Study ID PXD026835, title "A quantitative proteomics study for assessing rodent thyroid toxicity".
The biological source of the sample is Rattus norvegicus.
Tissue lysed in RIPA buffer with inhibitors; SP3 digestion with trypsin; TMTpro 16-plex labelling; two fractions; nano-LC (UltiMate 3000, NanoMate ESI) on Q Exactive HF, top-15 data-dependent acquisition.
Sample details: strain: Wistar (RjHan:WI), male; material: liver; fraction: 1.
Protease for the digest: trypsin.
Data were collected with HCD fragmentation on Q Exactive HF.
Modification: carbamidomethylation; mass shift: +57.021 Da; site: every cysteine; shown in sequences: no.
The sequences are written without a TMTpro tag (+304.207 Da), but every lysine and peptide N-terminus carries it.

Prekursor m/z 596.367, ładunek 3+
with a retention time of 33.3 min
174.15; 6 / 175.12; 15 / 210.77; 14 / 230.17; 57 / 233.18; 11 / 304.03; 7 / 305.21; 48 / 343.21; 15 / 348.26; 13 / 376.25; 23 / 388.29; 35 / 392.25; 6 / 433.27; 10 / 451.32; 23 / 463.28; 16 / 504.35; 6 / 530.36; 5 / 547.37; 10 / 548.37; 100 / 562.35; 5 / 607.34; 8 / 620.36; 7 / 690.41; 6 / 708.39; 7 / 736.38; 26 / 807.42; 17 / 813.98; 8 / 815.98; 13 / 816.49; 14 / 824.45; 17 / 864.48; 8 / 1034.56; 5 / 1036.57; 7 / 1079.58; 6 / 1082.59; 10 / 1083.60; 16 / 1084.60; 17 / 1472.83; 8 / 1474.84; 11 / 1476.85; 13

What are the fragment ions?
451.32 -> y1+ +K | 548.37 -> y2+ +P | 376.25 -> b1+ +A | 463.28 -> b2+ +S | 607.34 -> b4+ +SG | 736.38 -> b5+ +E | 807.42 -> b6+ +A | 620.36 -> b7++ +K | 530.36 -> y2-H2O+ | 348.26 -> a1+ | 708.39 -> a5+ | 690.41 -> int. GEAK | 305.21 -> intact tag

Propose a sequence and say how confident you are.
ASSGEAKPK 99%